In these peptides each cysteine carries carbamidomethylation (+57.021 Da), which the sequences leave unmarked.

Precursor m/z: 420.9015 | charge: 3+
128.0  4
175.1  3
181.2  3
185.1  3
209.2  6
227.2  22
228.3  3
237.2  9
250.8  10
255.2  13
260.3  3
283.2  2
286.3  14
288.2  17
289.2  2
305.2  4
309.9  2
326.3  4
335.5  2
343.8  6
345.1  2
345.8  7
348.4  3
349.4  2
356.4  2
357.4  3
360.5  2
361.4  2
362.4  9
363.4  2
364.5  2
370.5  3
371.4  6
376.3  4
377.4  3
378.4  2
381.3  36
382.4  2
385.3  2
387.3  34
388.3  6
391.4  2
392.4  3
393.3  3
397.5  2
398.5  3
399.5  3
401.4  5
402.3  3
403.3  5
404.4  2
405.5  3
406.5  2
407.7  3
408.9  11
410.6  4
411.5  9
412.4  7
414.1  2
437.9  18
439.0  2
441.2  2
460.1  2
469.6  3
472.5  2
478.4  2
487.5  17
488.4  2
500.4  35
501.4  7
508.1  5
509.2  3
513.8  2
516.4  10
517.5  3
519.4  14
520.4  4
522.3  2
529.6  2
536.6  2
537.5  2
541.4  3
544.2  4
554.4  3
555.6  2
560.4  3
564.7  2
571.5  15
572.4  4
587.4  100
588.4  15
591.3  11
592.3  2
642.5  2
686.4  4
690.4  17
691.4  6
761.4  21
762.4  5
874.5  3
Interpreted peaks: 175.1 -> y1+; 250.8 -> y4++; 286.3 -> y5++; 288.2 -> y2+; 305.2 -> a3+; 381.3 -> b7++; 387.3 -> y3+; 388.3 -> y3+ isotope; 437.9 -> b8++; 487.5 -> b9++; 500.4 -> y4+; 501.4 -> y4+ isotope; 571.5 -> y5+; 572.4 -> y5+ isotope; 591.3 -> b5+; 592.3 -> b5+ isotope; 690.4 -> b6+; 691.4 -> b6+ isotope; 761.4 -> b7+; 762.4 -> b7+ isotope; 874.5 -> b8+
Interpretation: FQGEEVALVLR (0.99)
Formula: C57H93N15O17
Monoisotopic mass: 1259.6874 Da
Error: -3.7 ppm
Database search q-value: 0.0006
Order not fixed by the main ion series: F1-E5

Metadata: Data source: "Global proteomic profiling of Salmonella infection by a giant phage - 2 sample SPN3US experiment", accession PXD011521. Proteolysis: trypsin. MS/MS acquired on LTQ Orbitrap Velos. The fragment scans are low resolution (about ±0.5 m/z).